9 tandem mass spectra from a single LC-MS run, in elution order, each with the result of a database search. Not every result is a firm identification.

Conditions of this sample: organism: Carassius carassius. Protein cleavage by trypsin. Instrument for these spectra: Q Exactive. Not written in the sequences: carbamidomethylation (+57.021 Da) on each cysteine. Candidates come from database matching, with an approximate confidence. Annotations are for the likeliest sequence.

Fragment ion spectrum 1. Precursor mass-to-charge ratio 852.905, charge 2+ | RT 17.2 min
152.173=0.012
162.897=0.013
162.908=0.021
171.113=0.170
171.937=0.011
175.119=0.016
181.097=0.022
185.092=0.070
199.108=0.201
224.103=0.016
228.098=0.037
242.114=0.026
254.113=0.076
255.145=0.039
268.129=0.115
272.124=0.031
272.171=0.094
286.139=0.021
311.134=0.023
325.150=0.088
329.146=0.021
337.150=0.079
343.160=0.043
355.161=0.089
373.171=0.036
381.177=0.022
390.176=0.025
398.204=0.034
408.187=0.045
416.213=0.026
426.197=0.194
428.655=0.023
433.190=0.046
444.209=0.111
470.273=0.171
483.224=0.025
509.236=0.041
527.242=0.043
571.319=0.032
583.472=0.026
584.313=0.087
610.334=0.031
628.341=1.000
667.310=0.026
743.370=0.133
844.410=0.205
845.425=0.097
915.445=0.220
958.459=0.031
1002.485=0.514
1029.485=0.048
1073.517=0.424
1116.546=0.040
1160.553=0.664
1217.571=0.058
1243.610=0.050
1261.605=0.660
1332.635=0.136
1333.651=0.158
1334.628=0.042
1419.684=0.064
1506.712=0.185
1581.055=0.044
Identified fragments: none
Call: not identified

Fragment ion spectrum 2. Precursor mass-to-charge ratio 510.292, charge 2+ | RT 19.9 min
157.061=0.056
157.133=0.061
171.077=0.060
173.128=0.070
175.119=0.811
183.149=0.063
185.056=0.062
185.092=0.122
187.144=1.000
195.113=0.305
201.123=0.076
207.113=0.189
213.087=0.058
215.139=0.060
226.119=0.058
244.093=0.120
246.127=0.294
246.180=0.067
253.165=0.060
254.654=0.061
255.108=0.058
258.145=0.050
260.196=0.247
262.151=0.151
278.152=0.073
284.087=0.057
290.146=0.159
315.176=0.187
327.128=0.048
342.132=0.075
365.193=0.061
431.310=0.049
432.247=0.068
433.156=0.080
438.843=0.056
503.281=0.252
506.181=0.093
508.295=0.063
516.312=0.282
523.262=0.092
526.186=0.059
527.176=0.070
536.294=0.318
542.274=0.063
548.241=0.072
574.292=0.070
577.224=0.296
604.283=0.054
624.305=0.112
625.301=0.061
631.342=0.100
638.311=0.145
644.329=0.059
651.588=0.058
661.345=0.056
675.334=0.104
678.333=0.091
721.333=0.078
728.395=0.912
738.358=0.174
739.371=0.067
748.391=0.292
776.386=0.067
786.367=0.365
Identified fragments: none
Call: not identified

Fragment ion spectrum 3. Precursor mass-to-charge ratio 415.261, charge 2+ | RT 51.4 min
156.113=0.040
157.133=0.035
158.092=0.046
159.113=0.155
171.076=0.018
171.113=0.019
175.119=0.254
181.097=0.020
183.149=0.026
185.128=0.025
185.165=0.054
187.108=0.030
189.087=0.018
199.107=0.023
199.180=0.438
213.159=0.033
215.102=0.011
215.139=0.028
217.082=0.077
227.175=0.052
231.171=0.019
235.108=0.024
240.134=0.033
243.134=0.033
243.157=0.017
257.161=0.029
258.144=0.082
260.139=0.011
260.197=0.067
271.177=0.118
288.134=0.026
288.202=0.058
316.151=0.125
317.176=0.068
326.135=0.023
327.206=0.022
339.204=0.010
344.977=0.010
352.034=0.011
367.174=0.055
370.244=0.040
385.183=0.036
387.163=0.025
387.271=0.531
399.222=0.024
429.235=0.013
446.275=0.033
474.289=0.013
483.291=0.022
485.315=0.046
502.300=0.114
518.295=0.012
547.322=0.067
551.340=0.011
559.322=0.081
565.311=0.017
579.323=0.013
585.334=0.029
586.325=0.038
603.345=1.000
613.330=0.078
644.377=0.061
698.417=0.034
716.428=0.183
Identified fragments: y1-NH3+ 158.092; y1+ 175.119; int(VI-CO) 185.165; int(DV-CO) 187.108; int(TD-CO) 189.087; a2+ 199.180; int(VI) 213.159; int(DV) 215.102; int(IT) 215.139; int(TD) 217.082; b2+ 227.175; y2-NH3+ 271.177; y2+ 288.202; int(TDV) 316.151; y3-NH3+ 370.244; y3+ 387.271; int(ITDV) 429.235; y4+ 502.300; y5-H2O+ 585.334; y5+ 603.345; y6-H2O+ 698.417; y6+ 716.428
Call: LITDVIR 0.95
PTMs: none

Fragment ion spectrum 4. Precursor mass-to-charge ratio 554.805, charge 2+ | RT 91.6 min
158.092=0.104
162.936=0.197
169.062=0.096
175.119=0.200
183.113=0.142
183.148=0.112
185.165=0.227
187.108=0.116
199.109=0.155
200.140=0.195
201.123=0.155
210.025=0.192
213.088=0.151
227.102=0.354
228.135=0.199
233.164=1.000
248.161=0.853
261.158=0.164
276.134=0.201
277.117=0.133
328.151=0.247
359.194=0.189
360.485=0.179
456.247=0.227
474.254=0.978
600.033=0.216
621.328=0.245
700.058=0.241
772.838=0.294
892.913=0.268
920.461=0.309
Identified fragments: int(PE-CO) 199.109; int(IN-CO) 200.140; int(PE) 227.102; int(IN) 228.135; a2+ 233.164; y2+ 248.161; b2+ 261.158; int(PET) 328.151; y3-H2O+ 359.194; y4-H2O+ 456.247; y4+ 474.254; y5+ 621.328
Call: FINLFPETK 0.70

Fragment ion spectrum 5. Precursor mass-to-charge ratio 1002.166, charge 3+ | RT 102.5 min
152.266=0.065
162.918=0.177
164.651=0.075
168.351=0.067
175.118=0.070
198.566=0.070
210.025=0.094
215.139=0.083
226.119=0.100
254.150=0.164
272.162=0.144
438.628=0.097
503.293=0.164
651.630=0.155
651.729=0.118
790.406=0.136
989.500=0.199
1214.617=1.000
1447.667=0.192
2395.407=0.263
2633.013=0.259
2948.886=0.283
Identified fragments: y1+ 175.118; int(LT) 215.139; int(QP) 226.119; b3-H2O+ 254.150; b3+ 272.162; y4+ 503.293; y7+ 790.406; y9+ 989.500; y11+ 1214.617
Call: GLTIVGACVEGTYLNNQPQAQTADQSLR 0.60

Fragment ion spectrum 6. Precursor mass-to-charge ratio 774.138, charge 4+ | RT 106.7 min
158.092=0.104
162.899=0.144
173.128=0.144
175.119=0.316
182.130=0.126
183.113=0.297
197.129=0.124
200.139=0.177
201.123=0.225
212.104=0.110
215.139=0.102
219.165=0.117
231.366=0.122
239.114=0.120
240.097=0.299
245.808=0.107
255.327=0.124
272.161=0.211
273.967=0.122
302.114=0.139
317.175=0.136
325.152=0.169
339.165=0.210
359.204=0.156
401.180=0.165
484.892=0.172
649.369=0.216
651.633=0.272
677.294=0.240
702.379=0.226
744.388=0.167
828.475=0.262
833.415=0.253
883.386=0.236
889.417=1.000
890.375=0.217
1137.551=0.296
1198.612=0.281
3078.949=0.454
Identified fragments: none
Call: unknown

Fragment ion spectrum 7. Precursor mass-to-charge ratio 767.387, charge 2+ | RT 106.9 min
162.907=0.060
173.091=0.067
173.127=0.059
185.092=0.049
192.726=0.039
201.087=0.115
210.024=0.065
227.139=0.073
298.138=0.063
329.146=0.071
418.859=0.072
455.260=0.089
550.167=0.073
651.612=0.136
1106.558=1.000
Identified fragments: none
Call: no peptide assigned

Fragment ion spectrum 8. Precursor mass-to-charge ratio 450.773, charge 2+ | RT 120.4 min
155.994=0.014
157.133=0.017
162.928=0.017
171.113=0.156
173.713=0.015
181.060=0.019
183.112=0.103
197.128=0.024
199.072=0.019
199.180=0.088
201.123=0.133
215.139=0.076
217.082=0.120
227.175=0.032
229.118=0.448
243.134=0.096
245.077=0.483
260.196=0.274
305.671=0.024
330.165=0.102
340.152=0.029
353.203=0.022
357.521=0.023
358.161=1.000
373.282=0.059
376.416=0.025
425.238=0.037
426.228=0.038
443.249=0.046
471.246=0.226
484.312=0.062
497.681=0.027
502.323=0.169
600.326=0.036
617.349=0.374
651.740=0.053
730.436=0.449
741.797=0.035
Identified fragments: b2+ 171.113; y2+ 260.196; int(LDE-H2O) 340.152; int(LDE) 358.161; y3+ 373.282; int(LLDE) 471.246; y4-H2O+ 484.312; y4+ 502.323; y5-NH3+ 600.326; y5+ 617.349; y6+ 730.436
Call: GLLDELLK 0.95
PTMs: none

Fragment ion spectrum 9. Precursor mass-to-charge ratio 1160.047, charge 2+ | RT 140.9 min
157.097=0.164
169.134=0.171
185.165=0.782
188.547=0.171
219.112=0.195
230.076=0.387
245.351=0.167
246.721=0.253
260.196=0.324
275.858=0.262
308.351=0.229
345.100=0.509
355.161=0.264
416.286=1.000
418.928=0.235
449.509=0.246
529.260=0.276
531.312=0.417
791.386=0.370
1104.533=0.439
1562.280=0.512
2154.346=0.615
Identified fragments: a2+ 185.165; y2+ 260.196; y4+ 416.286; y5+ 531.312; y7+ 791.386
Call: IVNDDQSFFADIYMEDGVIK 0.60